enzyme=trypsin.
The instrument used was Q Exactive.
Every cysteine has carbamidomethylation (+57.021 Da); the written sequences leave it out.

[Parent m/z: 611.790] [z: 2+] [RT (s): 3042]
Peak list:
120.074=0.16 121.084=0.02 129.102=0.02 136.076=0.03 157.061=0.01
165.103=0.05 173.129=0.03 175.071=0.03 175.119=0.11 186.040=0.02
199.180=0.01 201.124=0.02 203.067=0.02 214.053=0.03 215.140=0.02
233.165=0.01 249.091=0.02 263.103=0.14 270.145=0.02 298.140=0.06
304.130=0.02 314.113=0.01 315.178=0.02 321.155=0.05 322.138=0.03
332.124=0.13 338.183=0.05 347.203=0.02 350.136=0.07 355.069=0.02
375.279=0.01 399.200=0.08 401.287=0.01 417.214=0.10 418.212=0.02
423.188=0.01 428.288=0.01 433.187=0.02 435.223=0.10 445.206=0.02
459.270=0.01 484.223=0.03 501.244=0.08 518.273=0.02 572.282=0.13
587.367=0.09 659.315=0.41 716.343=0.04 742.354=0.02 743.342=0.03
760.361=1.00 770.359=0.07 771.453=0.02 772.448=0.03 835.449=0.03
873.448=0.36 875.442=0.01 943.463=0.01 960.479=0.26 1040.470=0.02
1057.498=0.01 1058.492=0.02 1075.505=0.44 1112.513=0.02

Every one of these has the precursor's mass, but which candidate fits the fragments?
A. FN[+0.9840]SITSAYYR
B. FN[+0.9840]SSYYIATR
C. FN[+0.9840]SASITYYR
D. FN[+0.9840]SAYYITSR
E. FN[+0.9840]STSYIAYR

A, namely FN[+0.9840]SITSAYYR. A count of matched b and y ions gives 11 for A, 7 for B, 8 for C, 6 for D and 7 for E.

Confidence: confident
Labelled peaks: [(136.08, "Imm-Y"), (173.13, "SI-CO internal"), (175.07, "N[+0.9840]S-CO internal"), (175.12, "y1"), (201.12, "SI internal"), (203.07, "N[+0.9840]S internal"), (215.14, "IT internal"), (263.10, "b2"), (321.16, "y2-NH3"), (322.14, "a3"), (332.12, "b3-H2O"), (338.18, "y2"), (350.14, "b3"), (423.19, "TSAY internal"), (445.21, "b4-H2O"), (484.22, "y3-NH3"), (501.24, "y3"), (572.28, "y4"), (659.32, "y5"), (742.35, "y6-H2O"), (743.34, "y6-NH3"), (760.36, "y6"), (873.45, "y7"), (960.48, "y8"), (1057.50, "y9-H2O"), (1075.51, "y9")]